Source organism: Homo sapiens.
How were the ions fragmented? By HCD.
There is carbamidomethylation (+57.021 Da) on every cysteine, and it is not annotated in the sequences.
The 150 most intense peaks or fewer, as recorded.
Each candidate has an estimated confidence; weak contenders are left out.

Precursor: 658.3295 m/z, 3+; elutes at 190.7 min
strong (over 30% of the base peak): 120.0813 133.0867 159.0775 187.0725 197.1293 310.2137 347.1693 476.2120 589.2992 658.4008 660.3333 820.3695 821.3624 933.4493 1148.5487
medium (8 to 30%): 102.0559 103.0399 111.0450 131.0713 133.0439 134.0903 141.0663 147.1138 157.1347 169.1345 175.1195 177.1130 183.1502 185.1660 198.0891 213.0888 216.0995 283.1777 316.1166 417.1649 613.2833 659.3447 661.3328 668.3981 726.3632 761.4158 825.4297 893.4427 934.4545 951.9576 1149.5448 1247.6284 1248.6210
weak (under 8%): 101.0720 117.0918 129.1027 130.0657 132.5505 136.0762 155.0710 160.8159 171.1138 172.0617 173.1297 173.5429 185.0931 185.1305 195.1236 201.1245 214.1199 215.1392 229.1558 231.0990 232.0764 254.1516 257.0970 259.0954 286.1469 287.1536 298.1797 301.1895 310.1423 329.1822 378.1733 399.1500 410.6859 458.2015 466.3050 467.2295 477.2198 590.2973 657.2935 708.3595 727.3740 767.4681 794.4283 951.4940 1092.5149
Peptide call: GEETPVIVGSALCALEGRD
Certainty: 99%
Formula: C82H137N23O31S
Theoretical neutral mass: 1971.9572 Da
Mass error: +4.8 ppm
Intensity explained: 64%
Backbone bonds with an ion: 12 of 18
Protein match: Elongation factor Tu, mitochondrial (TUFM, P49411)
Protein positions: 213-231
Taxon: Homo sapiens
Residues the ladder does not order: G1-E2, P5-V6, G9-A11, G17-D19
Fragment matches: 347.1693 [y(3)] | 476.2120 [y(4)] | 589.2992 [y(5)] | 660.3333 [y(6)] | 820.3695 [y(7)] | 410.6859 [y(7) 2+] | 933.4493 [y(8)] | 467.2295 [y(8) 2+] | 1148.5487 [y(11)] | 1247.6284 [y(12)] | 187.0725 [b(2)] | 316.1166 [b(3)] | 417.1649 [b(4)] | 613.2833 [b(6)] | 726.3632 [b(7)] | 825.4297 [b(8)] | 458.2015 [y(4)-H2O] | 286.1469 [y(5)-H2O 2+] | 399.1500 [b(4)-H2O] | 708.3595 [b(7)-H2O] | 951.4940 [b(10)-H2O] | 159.0775 [a(2)] | 157.1347 [AL-CO internal] | 169.1345 [PV-CO internal] | 185.1305 [AL internal] | 197.1293 [PV internal] | 198.0891 [GSA-H2O internal] | 213.0888 [ET-H2O internal] | 216.0995 [GSA internal] | 231.0990 [ET internal] | 232.0764 [CA internal] | 259.0954 [EE internal] | 298.1797 [TPV internal] | 310.2137 [PVI internal] | 329.1822 [GSAL internal] | 466.3050 [PVIVG internal] | 102.0559 [E immonium] | 133.0439 [C(cam) immonium] | 477.2198 [y(4) isotope] | 590.2973 [y(5) isotope] | 661.3328 [y(6) isotope] | 934.4545 [y(8) isotope] | 1149.5448 [y(11) isotope] | 1248.6210 [y(12) isotope]